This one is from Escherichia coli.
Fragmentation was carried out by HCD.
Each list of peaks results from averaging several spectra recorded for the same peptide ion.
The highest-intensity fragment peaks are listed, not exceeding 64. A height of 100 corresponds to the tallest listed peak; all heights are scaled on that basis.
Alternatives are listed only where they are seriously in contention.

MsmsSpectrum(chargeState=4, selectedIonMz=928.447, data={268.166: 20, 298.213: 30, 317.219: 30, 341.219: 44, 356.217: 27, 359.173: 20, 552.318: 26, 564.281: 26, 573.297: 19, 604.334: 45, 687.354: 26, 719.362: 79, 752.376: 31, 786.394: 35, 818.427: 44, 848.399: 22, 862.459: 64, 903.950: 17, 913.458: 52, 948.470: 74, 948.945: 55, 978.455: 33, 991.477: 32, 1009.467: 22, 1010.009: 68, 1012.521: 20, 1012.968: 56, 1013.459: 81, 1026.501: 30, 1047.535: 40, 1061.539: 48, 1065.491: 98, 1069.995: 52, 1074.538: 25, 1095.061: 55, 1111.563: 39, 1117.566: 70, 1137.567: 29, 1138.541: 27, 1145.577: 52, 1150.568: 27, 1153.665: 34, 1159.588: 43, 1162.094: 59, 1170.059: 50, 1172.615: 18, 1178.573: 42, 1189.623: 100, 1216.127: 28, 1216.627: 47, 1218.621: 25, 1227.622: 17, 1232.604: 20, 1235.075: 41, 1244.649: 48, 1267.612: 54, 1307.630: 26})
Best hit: FSIDGTKLPDAVEEAIEAEMEKEISC[Carbamidomethyl]VDSAELGK
Match probability: 0.99
Elemental formula: C158H256N38O60S2 | Calculated mass: 3709.7590 Da | From protein: Phosphoglucosamine mutase (glmM, P31120) | Position in protein: 114-147 | Taxon: Escherichia coli | Order not shown by the fragments: F1-S2, I3-L8, P9-D10, E14-I16, E17-E19, M20-E21, S29-E31, L32-K34
Explained peaks: 317.219: y3; 564.281: b11-H2O++; 573.297: b11++; 604.334: y6; 687.354: b13++; 719.362: y7; 818.427: y8; 848.399: y15++; 862.459: b8; 978.455: y9; 1012.968: y18++; 1013.459: y18++ 13C; 1065.491: y10; 1074.538: b10; 1138.541: b21++; 1145.577: b11; 1159.588: y32+++; 1178.573: y11; 1227.622: b12-NH3; 1244.649: b12; 1307.630: y12